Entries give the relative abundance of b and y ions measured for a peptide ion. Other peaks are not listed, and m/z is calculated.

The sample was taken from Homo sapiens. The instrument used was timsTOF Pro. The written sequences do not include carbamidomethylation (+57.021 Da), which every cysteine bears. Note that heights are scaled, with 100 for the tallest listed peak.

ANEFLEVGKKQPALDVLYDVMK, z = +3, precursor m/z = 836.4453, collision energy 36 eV
377.222, 85 (y3)
462.198, 72 (b4)
575.282, 32 (b5)
655.312, 47 (y5)
763.422, 77 (b14(2+))
768.396, 46 (y6)
820.936, 100 (b15(2+))
867.464, 54 (y7)
870.470, 57 (b16(2+))
902.505, 87 (y16(2+))
967.027, 56 (y17(2+))
982.491, 46 (y8)
1008.544, 28 (b18(2+))
1023.569, 14 (y18(2+))
1066.057, 74 (b19(2+))
1263.665, 28 (y11)

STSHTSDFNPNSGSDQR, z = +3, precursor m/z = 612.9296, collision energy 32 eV
413.178, 23 (b4)
430.696, 100 (y8(2+))
505.237, 54 (y4)
562.258, 68 (y5)
649.290, 60 (y6)
716.285, 89 (b7)
763.333, 34 (y7)
860.386, 23 (y8)
977.396, 33 (b9)

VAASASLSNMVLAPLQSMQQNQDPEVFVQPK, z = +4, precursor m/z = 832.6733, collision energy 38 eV
471.293, 83 (y4)
472.266, 100 (y8(2+))
600.335, 27 (b7)
846.472, 54 (y7)
932.451, 61 (b10)
943.525, 49 (y8)
1057.023, 76 (y18(2+))
1058.552, 46 (y9)

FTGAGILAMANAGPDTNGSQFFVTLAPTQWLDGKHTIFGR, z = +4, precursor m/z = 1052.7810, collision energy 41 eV
547.287, 40 (b6)
593.341, 69 (y5)
660.372, 75 (b7)
731.409, 100 (b8)
828.436, 86 (y14(2+))
862.449, 87 (b9)
863.955, 91 (y15(2+))
920.497, 92 (y16(2+))
933.486, 53 (b10)
971.021, 90 (y17(2+))
1020.555, 69 (y18(2+))
1047.529, 56 (b11)
1094.089, 69 (y19(2+))
1118.566, 54 (b12)
1167.623, 80 (y20(2+))
1175.588, 58 (b13)
1231.653, 54 (y21(2+))
1558.812, 9 (y13)

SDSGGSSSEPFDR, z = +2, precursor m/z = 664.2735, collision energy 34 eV
404.141, 63 (b5)
437.214, 34 (y3)
534.267, 64 (y4)
663.310, 61 (y5)
750.342, 33 (y6)
794.280, 43 (b9)
837.374, 100 (y7)
924.406, 40 (y8)
981.427, 55 (y9)
1038.449, 15 (y10)
1125.481, 29 (y11)

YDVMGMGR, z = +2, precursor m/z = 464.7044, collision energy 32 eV
279.098, 79 (b2)
420.202, 61 (y4)
551.243, 100 (y5)
650.311, 80 (y6)
765.338, 56 (y7)